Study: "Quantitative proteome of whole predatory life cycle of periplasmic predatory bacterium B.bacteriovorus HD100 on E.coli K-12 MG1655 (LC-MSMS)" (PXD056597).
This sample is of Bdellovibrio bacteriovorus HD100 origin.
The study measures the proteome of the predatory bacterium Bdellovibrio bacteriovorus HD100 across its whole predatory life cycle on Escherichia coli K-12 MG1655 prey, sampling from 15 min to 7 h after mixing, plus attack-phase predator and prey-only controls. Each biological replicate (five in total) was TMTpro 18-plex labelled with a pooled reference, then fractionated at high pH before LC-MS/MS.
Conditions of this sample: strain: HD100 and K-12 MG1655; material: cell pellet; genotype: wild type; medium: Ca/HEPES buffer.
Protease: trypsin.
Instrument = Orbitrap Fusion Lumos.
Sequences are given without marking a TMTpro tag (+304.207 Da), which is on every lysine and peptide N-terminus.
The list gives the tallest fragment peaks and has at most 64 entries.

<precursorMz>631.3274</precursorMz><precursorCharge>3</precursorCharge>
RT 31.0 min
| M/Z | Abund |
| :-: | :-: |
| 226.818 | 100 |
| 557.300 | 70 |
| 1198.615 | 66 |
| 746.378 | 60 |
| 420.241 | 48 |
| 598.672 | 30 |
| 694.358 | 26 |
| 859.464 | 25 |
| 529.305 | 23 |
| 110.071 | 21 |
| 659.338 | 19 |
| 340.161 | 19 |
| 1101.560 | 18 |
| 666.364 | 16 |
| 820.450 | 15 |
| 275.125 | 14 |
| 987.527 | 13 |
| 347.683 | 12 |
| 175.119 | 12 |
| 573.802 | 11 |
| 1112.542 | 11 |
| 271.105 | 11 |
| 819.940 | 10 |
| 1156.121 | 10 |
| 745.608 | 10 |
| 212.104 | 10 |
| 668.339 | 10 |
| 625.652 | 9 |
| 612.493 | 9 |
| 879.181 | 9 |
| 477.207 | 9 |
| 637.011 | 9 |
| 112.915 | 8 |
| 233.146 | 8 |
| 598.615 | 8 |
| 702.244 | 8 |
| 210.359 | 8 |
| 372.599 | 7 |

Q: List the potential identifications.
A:
* DHHPNQLSGGELQR - high, 99%

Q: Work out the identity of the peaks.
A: 110.07 is imm H | 175.12 is y(1)+ | 212.10 is internal PN | 275.13 is internal HH | 340.16 is internal PNQ | 347.68 is b(3)++ | 420.24 is b(1)+ | 529.31 is a(2)+ | 557.30 is b(2)+ | 573.80 is b(7)++ | 625.65 is parent-NH3+++ | 666.36 is a(3)+ | 668.34 is y(12)++ | 694.36 is b(3)+ | 746.38 is y(7)+ | 859.46 is y(8)+ | 987.53 is y(9)+ | 1101.56 is y(10)+ | 1198.62 is y(11)+

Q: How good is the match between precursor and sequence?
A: The calculated value is m/z 631.3280, and the resulting error is -0.9 ppm.

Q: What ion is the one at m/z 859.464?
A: The ion y(8)+ accounts for m/z 859.464: the last 8 residues (LSGGELQR), charge 1+.